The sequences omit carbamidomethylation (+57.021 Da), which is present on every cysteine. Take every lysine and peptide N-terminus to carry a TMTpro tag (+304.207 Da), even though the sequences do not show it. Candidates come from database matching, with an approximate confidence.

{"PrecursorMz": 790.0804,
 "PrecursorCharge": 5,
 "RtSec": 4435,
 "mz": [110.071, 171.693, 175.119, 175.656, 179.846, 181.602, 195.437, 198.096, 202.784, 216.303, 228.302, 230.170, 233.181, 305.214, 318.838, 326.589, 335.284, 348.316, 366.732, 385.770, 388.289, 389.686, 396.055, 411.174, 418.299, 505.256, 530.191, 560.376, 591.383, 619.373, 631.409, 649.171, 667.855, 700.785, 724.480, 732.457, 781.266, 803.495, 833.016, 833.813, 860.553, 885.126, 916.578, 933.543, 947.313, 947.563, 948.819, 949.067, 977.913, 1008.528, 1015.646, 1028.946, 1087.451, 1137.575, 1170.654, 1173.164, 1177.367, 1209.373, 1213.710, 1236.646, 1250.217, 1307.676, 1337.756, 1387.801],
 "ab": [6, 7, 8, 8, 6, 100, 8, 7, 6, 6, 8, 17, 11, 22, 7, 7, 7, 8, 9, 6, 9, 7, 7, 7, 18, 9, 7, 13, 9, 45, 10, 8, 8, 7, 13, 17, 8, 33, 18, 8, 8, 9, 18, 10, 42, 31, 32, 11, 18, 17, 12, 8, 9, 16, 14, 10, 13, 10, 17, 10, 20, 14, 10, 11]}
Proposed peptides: {"LSNLALVKPEKTKAVENYLIQMAR": "99%"}
Elemental formula: C154[13C]28H309N37[15N]8O47S
Cleavages seen: 13 of 23
From protein: Programmed cell death protein 5 (Pdcd5, P56812)
Protein's organism: Mus musculus
Order not fixed by the main ion series: S2-N3, P9-K13, N17-I20, Q21-A23
Ions assigned:
175.119  y1
305.214  cleaved tag
418.299  b1
505.256  y4
591.383  a3
619.373  b3
724.480  b8²⁺
732.457  b4
803.495  b5
833.813  y16³⁺
916.578  b6
977.913  y17³⁺
1008.528  y8
1015.646  b7
1137.575  y9
1236.646  y10
1250.217  y16²⁺
1307.676  y11

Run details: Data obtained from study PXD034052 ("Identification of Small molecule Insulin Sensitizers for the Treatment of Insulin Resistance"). The biological source of the sample is Mus musculus. Recorded for this sample: multiplex: pooled TMTpro-16plex channels of mixed experimental conditions. The protease here was trypsin. MS/MS on Orbitrap Eclipse, fragmentation by HCD.